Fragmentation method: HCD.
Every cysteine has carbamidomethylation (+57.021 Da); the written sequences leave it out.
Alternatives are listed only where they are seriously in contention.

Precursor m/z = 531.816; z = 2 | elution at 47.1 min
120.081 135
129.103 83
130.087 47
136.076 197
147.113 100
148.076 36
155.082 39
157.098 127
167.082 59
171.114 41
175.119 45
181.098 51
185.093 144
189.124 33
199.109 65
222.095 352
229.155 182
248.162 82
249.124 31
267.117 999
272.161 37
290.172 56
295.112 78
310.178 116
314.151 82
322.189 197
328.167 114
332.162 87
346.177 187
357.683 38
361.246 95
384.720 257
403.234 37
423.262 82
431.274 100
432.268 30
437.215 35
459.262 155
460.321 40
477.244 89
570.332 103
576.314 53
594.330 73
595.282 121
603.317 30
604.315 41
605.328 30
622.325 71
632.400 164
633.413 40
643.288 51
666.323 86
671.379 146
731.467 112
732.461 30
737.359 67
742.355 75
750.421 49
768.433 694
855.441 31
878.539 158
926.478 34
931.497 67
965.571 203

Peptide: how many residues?
Residues: 10.

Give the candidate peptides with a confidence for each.
1. PSFVTAVLTK | 0.99

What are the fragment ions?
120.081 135 immonium F
129.103 83 y1-H2O
130.087 47 y1-NH3
136.076 197 ?
147.113 100 y1
148.076 36 ?
155.082 39 ?
157.098 127 a2
167.082 59 b2-H2O
171.114 41 ?
175.119 45 ?
181.098 51 ?
185.093 144 b2
189.124 33 ?
199.109 65 ?
222.095 352 ?
229.155 182 ?
248.162 82 y2
249.124 31 ?
267.117 999 ?
272.161 37 internal VTA
290.172 56 ?
295.112 78 ?
310.178 116 ?
314.151 82 b3-H2O
322.189 197 ?
328.167 114 ?
332.162 87 b3
346.177 187 ?
357.683 38 ?
361.246 95 y3
384.720 257 ?
403.234 37 ?
423.262 82 ?
431.274 100 ?
432.268 30 ?
437.215 35 ?
459.262 155 ?
460.321 40 ?
477.244 89 ?
570.332 103 ?
576.314 53 ?
594.330 73 ?
595.282 121 ?
603.317 30 b6
604.315 41 ?
605.328 30 ?
622.325 71 ?
632.400 164 y6
633.413 40 ?
643.288 51 ?
666.323 86 ?
671.379 146 ?
731.467 112 y7
732.461 30 ?
737.359 67 ?
742.355 75 ?
750.421 49 ?
768.433 694 ?
855.441 31 ?
878.539 158 y8
926.478 34 ?
931.497 67 ?
965.571 203 y9

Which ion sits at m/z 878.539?
The signal at m/z 878.539 corresponds to y8, namely the last 8 residues (FVTAVLTK), charge 1+.

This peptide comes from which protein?
Potassium/sodium hyperpolarization-activated cyclic nucleotide-gated channel 3 (HCN3, Q9P1Z3), residues 434 to 443.